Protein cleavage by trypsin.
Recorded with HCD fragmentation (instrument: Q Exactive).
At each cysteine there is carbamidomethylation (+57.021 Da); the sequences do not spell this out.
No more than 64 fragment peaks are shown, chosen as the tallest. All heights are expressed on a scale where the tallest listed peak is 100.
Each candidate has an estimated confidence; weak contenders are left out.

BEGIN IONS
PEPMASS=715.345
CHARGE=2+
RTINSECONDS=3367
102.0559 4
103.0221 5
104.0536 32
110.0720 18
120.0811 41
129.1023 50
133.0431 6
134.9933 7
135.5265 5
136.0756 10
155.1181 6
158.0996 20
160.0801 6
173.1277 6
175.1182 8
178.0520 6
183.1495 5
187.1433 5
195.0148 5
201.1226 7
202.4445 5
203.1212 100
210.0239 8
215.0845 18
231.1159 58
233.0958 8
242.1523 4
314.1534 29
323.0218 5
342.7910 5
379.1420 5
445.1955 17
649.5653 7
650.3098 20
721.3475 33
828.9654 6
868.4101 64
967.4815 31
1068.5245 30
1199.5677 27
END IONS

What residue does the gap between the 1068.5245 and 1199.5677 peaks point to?
It works out to 131.0432, which fits methionine (M) (residue mass 131.0405).

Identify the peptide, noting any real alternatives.
MVMTVFACLMAR
Est. probability: 0.99
Not ruled out: none close

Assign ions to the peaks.
ion	m/z
y1	175.12
y5	650.31
y6	721.35
y7	868.41
y8	967.48
y9	1068.52
y10	1199.57
b2	231.12
b4-H2O	445.20
a2	203.12
internal-TV-CO	173.13
internal-TV	201.12
internal-MT-H2O	215.08
internal-MT	233.10
internal-FAC	379.14
Imm-M	104.05
Imm-F	120.08
Imm-C(cam)	133.04

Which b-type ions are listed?
b2.

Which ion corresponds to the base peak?
That peak, m/z 203.1212, is a2: the first 2 residues (MV), charge 1+, minus CO.

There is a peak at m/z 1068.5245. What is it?
The peak at m/z 1068.5245 is y9: the last 9 residues (TVFACLMAR), charge 1+.